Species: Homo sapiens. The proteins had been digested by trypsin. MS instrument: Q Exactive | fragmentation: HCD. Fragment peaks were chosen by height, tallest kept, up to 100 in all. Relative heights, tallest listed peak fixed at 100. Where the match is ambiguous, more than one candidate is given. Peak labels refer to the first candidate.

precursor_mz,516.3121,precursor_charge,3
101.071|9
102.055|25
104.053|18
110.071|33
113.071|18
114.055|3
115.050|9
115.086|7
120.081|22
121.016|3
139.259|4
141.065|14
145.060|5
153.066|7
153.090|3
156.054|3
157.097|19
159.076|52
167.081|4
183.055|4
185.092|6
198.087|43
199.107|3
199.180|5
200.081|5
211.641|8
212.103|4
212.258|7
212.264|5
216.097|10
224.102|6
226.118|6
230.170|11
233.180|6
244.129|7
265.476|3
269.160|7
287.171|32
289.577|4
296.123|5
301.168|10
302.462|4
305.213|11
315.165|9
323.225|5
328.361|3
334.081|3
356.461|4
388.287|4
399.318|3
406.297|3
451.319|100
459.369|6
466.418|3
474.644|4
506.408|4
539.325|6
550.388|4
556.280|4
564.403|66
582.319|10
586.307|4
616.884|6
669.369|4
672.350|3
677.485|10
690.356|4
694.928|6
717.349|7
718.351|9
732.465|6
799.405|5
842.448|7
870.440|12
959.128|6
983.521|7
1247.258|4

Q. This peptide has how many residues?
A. It has 12 residues.

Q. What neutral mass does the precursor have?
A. Neutral mass: 1545.914 Da; formula: (m/z − 1.00728) × 3.

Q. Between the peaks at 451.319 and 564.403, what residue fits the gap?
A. Gap of 113.084 observed, consistent with residue mass 113.084 for leucine or isoleucine (L/I).

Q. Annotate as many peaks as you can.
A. 451.319 -> y1, 564.403 -> y2, 677.485 -> y3, 616.884 -> y8^2, 694.928 -> y10^2, 159.076 -> b2, 216.097 -> b3, 315.165 -> b4, 799.405 -> b8, 870.440 -> b9, 983.521 -> b10, 141.065 -> b2-H2O, 198.087 -> b3-H2O, 287.171 -> a4, 842.448 -> a9, 145.060 -> internal SG, 157.097 -> internal GV, 226.118 -> internal SGV-H2O, 244.129 -> internal SGV, 101.071 -> immonium Q, 102.055 -> immonium E, 305.213 -> tag ion

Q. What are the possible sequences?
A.
* ASGVEARQALLK[TMTpro]	99%

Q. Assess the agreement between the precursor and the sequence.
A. Taking 516.3127 as the calculated m/z, the error equals -1.2 ppm.

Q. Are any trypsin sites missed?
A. The sequence shows 1: after R7.

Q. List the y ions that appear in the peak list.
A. y1, y2, y3, y8 and y10.